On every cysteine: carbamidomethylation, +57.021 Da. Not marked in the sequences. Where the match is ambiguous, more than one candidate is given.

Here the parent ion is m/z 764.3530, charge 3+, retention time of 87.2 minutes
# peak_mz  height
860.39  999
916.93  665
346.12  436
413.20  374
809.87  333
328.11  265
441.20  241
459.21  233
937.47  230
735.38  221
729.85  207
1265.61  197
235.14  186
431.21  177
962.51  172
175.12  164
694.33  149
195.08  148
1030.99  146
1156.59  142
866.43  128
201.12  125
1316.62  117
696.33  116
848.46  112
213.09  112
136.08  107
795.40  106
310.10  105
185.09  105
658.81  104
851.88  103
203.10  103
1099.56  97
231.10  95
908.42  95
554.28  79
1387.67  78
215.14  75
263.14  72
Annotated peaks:
- y1, 175.12
- y7, 735.38
- y8, 848.46
- y9, 962.51
- y10, 1099.56
- y11, 1156.59
- y12, 1316.62
- y12^2, 658.81
- y13, 1387.67
- y13^2, 694.33
- y14^2, 729.85
- y15^2, 809.87
- y16^2, 860.39
- y17^2, 916.93
- y19^2, 1030.99
- b2, 231.10
- b3, 346.12
- b4, 459.21
- y16-17^2, 851.88
- y17-17^2, 908.42
- b2-18, 213.09
- b3-18, 328.11
- b4-18, 441.20
- b5-18, 554.28
- a2, 203.10
- a4, 431.21
- internal-SI, 201.12
- internal-IT, 215.14
Possible sequences:
* ETDIITCAACGHNLGTMASIR, probability 99%
Modified residues: only the fixed ones
Molecular formula: C92H155N29O33S3
Mass error: -5.8 ppm
Explained intensity: 76%
Bonds covered: 14 of 20
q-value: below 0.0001
Residues whose order the peaks leave open: E1-T2, G15-I20

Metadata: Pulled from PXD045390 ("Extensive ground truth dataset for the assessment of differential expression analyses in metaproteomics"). FASP (pure cultures, matrix 1) or S-Trap (matrices 2, 3) lysis and tryptic digestion, C18 desalting; peptides mixed at defined ratios; 1 µg on 75 cm C18 nanoLC, 140 min gradient, Orbitrap Exploris 480 DDA top15. The sample was digested using trypsin. Precursors were fragmented using HCD; instrument: Orbitrap Exploris 480.